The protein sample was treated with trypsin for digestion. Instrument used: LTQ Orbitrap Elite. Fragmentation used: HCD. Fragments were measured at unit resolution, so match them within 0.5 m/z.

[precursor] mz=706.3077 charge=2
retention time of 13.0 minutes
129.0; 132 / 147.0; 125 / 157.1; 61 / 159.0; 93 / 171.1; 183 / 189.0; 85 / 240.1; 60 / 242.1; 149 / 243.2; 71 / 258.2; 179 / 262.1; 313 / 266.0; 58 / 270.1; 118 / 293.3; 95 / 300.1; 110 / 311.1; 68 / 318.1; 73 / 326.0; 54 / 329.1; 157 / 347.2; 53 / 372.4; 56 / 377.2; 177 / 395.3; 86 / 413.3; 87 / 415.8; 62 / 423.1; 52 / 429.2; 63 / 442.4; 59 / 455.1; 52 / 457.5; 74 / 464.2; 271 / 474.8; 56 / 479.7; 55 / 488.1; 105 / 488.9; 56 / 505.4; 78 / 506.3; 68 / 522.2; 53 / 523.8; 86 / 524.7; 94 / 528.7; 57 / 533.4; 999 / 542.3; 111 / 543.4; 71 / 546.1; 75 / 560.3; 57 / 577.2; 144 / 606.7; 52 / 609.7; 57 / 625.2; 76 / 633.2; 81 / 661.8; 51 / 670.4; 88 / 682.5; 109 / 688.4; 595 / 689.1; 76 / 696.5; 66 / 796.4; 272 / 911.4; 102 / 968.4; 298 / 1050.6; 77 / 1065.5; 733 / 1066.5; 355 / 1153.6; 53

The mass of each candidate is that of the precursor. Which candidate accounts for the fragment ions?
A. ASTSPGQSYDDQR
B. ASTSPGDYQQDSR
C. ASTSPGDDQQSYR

B, which is ASTSPGDYQQDSR.

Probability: 99%
Peak labels: y2 262.1; y3 377.2; y4 505.4; y5 633.2; y6 796.4; y7 911.4; y8 968.4; y9 1065.5; y9^2 533.4; b2 159.0; b4 347.2; y1-H2O 157.1; b3-H2O 242.1; b4-H2O 329.1; y9 13C 1066.5